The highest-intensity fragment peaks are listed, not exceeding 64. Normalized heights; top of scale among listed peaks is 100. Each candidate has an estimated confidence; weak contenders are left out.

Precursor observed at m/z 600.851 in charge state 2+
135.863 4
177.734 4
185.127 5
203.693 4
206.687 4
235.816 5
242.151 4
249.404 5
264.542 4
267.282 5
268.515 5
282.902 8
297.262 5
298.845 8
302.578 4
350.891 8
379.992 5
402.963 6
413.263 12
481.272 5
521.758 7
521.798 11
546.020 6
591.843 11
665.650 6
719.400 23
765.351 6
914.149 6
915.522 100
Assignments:
b(2) 185.127
p-H2O++ 591.843
y(7) 719.400
y(9) 915.522
Leading candidate: ALTPVSLSAVSR (prob. 0.90)
Mods: none
Elemental formula: C52H93N15O17
Share of listed intensity explained: 49%
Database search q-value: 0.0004
Neutral mass: 1199.687 Da
Residues the ladder does not order: A1-L2, P4-V5, S6-R12

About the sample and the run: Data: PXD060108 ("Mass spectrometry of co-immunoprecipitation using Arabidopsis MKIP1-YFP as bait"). The sample under study is from Arabidopsis thaliana. Sample conditions: strain: Col-0; extract: anti-YFP co-immunoprecipitate. Digest: trypsin. Spectra were acquired on Q Exactive. Charge deconvolution was applied to those fragments whose charge was readable.